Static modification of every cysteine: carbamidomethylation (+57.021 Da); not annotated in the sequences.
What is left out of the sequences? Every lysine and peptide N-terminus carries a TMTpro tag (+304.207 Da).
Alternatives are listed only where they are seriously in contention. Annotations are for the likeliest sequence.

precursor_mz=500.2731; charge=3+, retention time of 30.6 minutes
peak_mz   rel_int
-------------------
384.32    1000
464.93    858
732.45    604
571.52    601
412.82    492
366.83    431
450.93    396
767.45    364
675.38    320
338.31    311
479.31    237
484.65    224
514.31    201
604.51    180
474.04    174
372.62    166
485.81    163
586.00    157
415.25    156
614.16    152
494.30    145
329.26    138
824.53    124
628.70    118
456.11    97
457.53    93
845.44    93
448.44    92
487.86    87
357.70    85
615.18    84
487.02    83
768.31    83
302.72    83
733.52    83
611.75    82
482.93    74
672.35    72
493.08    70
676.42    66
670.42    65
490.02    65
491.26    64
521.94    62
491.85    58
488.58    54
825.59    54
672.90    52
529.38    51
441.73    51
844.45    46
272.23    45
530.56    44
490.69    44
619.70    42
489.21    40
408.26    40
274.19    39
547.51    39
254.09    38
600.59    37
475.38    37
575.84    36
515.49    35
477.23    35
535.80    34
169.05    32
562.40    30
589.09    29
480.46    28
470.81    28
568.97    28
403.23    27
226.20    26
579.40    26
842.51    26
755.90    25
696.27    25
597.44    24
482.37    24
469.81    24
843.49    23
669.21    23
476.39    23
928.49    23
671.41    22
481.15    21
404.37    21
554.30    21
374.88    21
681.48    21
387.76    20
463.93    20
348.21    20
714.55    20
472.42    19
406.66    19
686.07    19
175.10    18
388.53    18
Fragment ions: 272.23: y2; 329.26: y3; 514.31: y5; 571.52: y6; 670.42: y7; 767.45: y8; 384.32: y8 2+; 824.53: y9; 412.82: y9 2+; 448.44: y10 2+; 604.51: b4; 302.72: b4 2+; 675.38: b5; 338.31: b5 2+; 732.45: b6; 366.83: b6 2+; 415.25: b7 2+; 928.49: b8; 464.93: b8 2+; 586.00: b11 2+; 554.30: y6-NH3; 529.38: b3-H2O; 494.30: precursor-H2O 3+; 515.49: y5 isotope; 671.41: y7 isotope; 676.42: b5 isotope; 733.52: b6 isotope; 768.31: y8 isotope; 825.59: y9 isotope
Best match: GQGGAGPVGGQGPR (prob. 0.99)
Theoretical neutral mass: 1497.7973 Da
Mass error: +0.1 ppm
Matched intensity: 62%
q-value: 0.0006
From protein: Splicing factor, proline- and glutamine-rich (Sfpq, Q8VIJ6)
Protein positions: 660-673
Protein's organism: Mus musculus

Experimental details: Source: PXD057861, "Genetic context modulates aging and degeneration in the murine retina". The biological source of the sample is Mus musculus. Conditions of this sample: material: retina; mixed conditions: nine mouse strains at 4, 12 and 18 months, both sexes, plus pooled carrier channel. The proteins underwent trypsin digestion. Fragmentation: CID; instrument: Orbitrap Eclipse. Fragment tolerance: 0.5 m/z.